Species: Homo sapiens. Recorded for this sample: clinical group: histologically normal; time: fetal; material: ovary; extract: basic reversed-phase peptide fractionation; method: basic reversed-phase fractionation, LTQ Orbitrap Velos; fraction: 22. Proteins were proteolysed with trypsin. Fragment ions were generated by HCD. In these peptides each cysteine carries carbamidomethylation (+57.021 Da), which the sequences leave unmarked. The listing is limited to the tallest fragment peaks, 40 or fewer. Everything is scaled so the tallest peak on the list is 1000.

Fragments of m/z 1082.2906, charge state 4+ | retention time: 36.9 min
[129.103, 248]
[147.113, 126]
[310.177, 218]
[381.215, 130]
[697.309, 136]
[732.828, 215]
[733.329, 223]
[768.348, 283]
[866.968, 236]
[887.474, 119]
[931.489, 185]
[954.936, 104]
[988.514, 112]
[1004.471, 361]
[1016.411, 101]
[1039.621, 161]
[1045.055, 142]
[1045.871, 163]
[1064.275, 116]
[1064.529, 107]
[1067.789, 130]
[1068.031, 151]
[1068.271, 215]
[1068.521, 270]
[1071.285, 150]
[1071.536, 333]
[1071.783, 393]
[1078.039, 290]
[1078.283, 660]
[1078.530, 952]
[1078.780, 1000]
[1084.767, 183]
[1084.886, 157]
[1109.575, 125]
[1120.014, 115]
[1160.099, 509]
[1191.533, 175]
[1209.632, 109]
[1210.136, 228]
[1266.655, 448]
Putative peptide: LAEQAERYDDMAAAMKNVTELNEPLSNEERNLLSVAYK
Probability: 0.90
Modified residues: none; Chemical formula: C184H297N51O65S2; Precursor mass error: +9.0 ppm; Intensity explained: 46%; Backbone bonds with an ion: 16 of 37; Organism: Homo sapiens; Neutral mass: 4325.133 Da; Residues whose order the peaks leave open: L1-D10, M11-A12, P24-V35
Explained peaks: 147.113 [y1 +K], 310.177 [y2 +Y], 381.215 [y3 +A], 866.968 [y15^2], 931.489 [y16^2 +E], 988.514 [y17^2 +N], 1045.055 [y18^2 +L], 1109.575 [y19^2 +E], 1160.099 [y20^2 +T], 1209.632 [y21^2 +V], 1266.655 [y22^2 +N], 887.474 [y23^3 +K], 1045.871 [y28^3], 1191.533 [b10], 697.309 [b12^2 +MA], 732.828 [b13^2 +A], 768.348 [b14^2 +A], 954.936 [b17^2 +MKN], 1004.471 [b18^2 +V], 129.103 [y1-H2O], 733.329 [b13^2 iso1], 1210.136 [y21^2 iso1]